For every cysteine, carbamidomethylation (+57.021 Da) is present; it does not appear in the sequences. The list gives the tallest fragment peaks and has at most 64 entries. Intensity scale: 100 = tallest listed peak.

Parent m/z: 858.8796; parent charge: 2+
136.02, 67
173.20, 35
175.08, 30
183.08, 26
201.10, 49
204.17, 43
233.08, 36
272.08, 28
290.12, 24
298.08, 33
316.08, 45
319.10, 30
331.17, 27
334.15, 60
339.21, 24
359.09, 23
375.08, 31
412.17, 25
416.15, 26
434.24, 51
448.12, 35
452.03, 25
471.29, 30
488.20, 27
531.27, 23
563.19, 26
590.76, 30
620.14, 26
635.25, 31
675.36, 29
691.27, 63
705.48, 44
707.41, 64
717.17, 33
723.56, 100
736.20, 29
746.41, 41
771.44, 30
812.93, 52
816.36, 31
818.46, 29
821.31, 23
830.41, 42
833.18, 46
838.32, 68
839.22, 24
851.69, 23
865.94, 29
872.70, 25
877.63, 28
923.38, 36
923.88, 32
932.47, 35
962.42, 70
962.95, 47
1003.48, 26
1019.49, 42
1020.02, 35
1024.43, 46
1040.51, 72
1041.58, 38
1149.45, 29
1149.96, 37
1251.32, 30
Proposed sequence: YSTVQNWFAGDEN[Deamidated]GK
P(correct): 0.98
Other possibilities: n/a
Molecular formula: C76H105N19O27
Calculated monoisotopic mass: 1715.7427 Da
Precursor mass error: +1.1 ppm
From protein: Iron-regulated ABC transporter membrane component SufB (Tery_4355, Q10WM7)
Residues: 263-277
Organism: Trichodesmium erythraeum
Observed mass: 1715.745 Da
Interpreted peaks:
136.02, 67 unassigned
173.20, 35 unassigned
175.08, 30 unassigned
183.08, 26 unassigned
201.10, 49 unassigned
204.17, 43 y2+
233.08, 36 b2-H2O+
272.08, 28 unassigned
290.12, 24 unassigned
298.08, 33 unassigned
316.08, 45 unassigned
319.10, 30 y3+
331.17, 27 unassigned
334.15, 60 b3-H2O+
339.21, 24 unassigned
359.09, 23 unassigned
375.08, 31 unassigned
412.17, 25 unassigned
416.15, 26 unassigned
434.24, 51 unassigned
448.12, 35 y4+
452.03, 25 unassigned
471.29, 30 unassigned
488.20, 27 unassigned
531.27, 23 unassigned
563.19, 26 y5+
590.76, 30 unassigned
620.14, 26 y6+
635.25, 31 unassigned
675.36, 29 b6-H2O+
691.27, 63 y7+
705.48, 44 unassigned
707.41, 64 unassigned
717.17, 33 unassigned
723.56, 100 unassigned
736.20, 29 unassigned
746.41, 41 unassigned
771.44, 30 unassigned
812.93, 52 unassigned
816.36, 31 unassigned
818.46, 29 unassigned
821.31, 23 y8-NH3+
830.41, 42 unassigned
833.18, 46 unassigned
838.32, 68 y8+
839.22, 24 y8+ iso1
851.69, 23 unassigned
865.94, 29 unassigned
872.70, 25 unassigned
877.63, 28 unassigned
923.38, 36 unassigned
923.88, 32 unassigned
932.47, 35 unassigned
962.42, 70 unassigned
962.95, 47 unassigned
1003.48, 26 unassigned
1019.49, 42 unassigned
1020.02, 35 unassigned
1024.43, 46 y9+
1040.51, 72 unassigned
1041.58, 38 unassigned
1149.45, 29 unassigned
1149.96, 37 unassigned
1251.32, 30 unassigned

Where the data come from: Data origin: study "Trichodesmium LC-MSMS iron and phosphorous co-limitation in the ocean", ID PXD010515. The biological source of the sample is Trichodesmium erythraeum IMS101. The sample was digested using trypsin. For these measurements the instrument was Orbitrap Fusion. Expect fragment mass errors of up to 0.5 m/z.